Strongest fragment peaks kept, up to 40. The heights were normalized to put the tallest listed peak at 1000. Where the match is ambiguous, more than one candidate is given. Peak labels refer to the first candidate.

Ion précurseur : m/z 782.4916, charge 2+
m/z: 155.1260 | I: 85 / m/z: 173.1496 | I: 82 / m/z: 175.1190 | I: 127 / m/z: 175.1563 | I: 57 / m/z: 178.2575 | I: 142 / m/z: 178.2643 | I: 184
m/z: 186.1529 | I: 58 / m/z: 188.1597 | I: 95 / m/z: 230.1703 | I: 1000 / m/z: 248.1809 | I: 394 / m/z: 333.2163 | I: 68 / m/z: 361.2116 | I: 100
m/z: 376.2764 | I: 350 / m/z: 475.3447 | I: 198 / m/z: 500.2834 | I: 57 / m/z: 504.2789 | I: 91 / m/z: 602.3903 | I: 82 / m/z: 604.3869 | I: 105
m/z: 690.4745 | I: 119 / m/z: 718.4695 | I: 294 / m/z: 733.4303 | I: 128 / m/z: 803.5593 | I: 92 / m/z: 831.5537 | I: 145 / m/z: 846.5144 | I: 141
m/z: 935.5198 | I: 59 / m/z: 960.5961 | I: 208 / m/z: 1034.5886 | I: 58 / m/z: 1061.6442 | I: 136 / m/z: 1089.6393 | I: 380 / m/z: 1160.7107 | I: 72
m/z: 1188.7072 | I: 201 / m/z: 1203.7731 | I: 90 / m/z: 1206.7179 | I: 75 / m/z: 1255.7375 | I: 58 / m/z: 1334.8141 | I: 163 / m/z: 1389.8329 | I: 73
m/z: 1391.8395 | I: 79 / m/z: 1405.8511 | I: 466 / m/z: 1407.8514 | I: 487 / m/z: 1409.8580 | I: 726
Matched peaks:
mz,ion
230.1703,whole tag
333.2163,a1+
361.2116,b1+
376.2764,y1+
475.3447,y2+
602.3903,y6++
604.3869,y3+
690.4745,a2+
718.4695,b2+
733.4303,y4+
803.5593,a3+
831.5537,b3+
846.5144,y5+
960.5961,b4+
1061.6442,a5+
1089.6393,b5+
1160.7107,a6+
1188.7072,b6+
1203.7731,y6+
Match: [TMT6plex]-MK[TMT6plex]IEEVK[TMT6plex] [secure, 99%]
Theoretical neutral mass: 1562.9674 Da
Explained intensity: 52%
Backbone bonds with an ion: 6 of 6
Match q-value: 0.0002
From protein: RuvB-like helicase (Ruvbl1, G3HIC5)
Residues: 1-7
Organism: Cricetulus griseus
Measured neutral mass: 1562.969 Da
Order not shown by the fragments: none

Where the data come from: Material from Cricetulus griseus was analysed. The study compares the proteomes of antibody-producing Chinese hamster lung (CHL-YN) cells, antibody-producing CHO-K1 cells and Chinese hamster lung tissue. The aim is to find which features of the fast-growing CHL-YN host come from the tissue and which are unique to the cell line. Biological triplicates of each group were TMT10plex-labelled, pooled and fractionated into 24 fractions, so each run holds all groups. Sample details: tmt channels: CHO-K1-IgG cells, CHL-YN-IgG cells, lung tissue (triplicates); fraction: 12. Enzyme: trypsin. MS/MS on Orbitrap Fusion Lumos, fragmentation by HCD.